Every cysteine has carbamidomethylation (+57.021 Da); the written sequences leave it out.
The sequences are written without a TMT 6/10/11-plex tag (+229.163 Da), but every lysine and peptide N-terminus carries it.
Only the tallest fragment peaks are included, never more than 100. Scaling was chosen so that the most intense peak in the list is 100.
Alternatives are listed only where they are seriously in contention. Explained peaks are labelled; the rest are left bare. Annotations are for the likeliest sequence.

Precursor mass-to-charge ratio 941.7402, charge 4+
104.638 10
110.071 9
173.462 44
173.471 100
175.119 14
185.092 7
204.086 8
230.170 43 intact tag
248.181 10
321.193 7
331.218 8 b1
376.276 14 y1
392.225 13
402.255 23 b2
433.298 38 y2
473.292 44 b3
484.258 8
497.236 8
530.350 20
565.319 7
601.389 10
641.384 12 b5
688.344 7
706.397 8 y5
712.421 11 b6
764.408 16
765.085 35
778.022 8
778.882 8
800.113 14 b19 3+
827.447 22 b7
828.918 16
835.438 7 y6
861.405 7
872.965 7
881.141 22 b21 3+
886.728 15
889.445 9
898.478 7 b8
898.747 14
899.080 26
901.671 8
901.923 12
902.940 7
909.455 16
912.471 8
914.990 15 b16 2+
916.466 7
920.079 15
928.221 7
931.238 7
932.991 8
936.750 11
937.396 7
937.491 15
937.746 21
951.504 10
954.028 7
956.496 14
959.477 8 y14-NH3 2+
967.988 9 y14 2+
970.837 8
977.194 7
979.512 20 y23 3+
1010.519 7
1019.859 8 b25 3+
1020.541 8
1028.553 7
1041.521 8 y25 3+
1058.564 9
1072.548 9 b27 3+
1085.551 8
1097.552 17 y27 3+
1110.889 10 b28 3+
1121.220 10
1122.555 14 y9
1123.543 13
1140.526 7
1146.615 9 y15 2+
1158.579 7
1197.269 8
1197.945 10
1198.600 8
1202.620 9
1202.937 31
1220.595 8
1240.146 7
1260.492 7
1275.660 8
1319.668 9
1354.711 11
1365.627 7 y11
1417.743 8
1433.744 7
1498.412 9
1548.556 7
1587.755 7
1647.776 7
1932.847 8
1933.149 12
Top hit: TAAPAAN[Deamidated]ASAASAADKPKDQDASEESADGK as its M+1 isotope
P(correct): 90%
Elemental formula: C146[13C]16H264N38[15N]4O59
Theoretical neutral mass: 3761.9367 Da
Matched intensity: 31%
Bond coverage: 16 of 29
Order not shown by the fragments: P4-A5, S9-D15, P17-D19, Q20-D21, A22-E24, S26-A27

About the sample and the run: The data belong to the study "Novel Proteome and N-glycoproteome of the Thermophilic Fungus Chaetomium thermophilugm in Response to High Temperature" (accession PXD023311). This one is from Thermochaetoides thermophila. Sample conditions: strain: CGMCC 3.17990; material: mycelium; medium: CCM medium; time: 3 days growth; temperature: 30, 50 and 55 °C mixed in one TMT set; fraction: 1. Digestion protease: trypsin. Measured on Q Exactive Plus (HCD).